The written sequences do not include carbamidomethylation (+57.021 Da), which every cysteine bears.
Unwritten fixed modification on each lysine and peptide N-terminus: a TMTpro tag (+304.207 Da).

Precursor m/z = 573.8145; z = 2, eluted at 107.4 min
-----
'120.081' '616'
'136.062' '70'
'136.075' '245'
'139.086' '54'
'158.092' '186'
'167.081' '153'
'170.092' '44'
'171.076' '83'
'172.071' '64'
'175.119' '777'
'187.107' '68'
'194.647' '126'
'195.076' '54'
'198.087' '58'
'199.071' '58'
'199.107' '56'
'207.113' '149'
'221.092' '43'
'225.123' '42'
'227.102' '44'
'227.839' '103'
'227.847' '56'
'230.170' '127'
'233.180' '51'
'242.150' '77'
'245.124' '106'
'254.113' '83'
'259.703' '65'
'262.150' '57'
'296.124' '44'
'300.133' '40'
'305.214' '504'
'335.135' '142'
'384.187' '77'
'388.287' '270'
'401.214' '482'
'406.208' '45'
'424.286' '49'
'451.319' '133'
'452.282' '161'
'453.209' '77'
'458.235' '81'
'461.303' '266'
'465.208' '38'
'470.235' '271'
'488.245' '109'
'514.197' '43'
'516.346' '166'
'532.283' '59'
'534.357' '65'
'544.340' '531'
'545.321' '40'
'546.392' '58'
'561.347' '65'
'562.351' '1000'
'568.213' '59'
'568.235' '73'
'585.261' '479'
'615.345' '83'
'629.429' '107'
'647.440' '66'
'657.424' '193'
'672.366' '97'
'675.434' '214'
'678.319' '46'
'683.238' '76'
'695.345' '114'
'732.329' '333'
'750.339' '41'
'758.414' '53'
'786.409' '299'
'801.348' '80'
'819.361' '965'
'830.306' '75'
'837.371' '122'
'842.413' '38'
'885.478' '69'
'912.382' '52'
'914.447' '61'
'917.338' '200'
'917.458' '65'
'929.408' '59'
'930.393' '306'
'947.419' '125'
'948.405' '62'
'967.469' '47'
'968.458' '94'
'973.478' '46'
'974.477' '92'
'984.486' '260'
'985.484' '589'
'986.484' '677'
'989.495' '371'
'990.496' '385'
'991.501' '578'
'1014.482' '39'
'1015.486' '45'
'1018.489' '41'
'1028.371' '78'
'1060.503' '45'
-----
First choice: FYGNVSR (99%)
Monoisotopic mass: 1145.6154 Da | Species: Homo sapiens | Order not shown by the fragments: none
Fragment assignments: 175.12 (y1), 262.15 (y2), 532.28 (y5), 695.35 (y6), 452.28 (b1), 615.35 (b2), 672.37 (b3), 786.41 (b4), 885.48 (b5), 158.09 (y1-NH3), 245.12 (y2-NH3), 458.24 (y4-NH3), 678.32 (y6-NH3), 424.29 (a1), 758.41 (a4), 120.08 (Imm-F), 136.08 (Imm-Y), 305.21 (tag ion)

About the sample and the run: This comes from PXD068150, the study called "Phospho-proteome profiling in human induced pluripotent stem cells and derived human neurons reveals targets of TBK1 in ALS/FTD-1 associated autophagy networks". The sample originates from Homo sapiens. Recorded for this sample: method: TMTpro 18-plex, Orbitrap HCD MS2. Protease for the digest: trypsin. For these spectra the fragmentation method was HCD.